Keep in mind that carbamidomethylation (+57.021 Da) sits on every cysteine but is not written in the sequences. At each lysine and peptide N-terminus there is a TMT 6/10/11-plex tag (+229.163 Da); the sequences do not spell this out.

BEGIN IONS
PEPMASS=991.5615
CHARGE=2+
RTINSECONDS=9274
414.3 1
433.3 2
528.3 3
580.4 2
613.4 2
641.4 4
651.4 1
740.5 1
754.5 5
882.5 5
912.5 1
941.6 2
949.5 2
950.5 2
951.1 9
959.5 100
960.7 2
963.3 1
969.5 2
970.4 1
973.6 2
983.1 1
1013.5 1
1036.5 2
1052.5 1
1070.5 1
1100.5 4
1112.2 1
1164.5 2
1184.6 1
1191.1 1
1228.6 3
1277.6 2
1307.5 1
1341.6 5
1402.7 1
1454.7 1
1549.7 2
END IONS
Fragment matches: {"433.3": "y2 +GK", "580.4": "y3 +F", "651.4": "y4 +A", "912.5": "y6 +NM(+15.99)", "1100.5": "y8 +ST", "1228.6": "y9 +Q", "1341.6": "y10 +L", "528.3": "b3 +ALN", "641.4": "b4 +I", "754.5": "b5 +L", "882.5": "b6 +Q", "1184.6": "b9 +STN", "1402.7": "b11 +M(+15.99)A"}
Leading candidate: ALNILQSTNM(+15.99)AFGK, 99%
Mods: oxidation on M10 | Elemental formula: C82[13C]8H150N20[15N]2O25S | Share of listed intensity explained: 21% | Source protein: Replication factor C subunit 5 (RFC5, P40937) | Residues: 216-229 | Protein's organism: Homo sapiens | Observed mass: 1981.108 Da

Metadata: Source organism: Homo sapiens. The sample: run type: fraction series; strain: Jurkat; material: cells; health: T-cell acute lymphoblastic leukemia cell line; time: 4 hours; tmt channels: vehicle (DMSO) x3, ALV1 1 µM, ALV2 1 µM; fraction: 6. The proteins were cleaved with trypsin. How were the spectra acquired? On Orbitrap Fusion Lumos, using CID. Fragment m/z values are accurate only to about 0.5.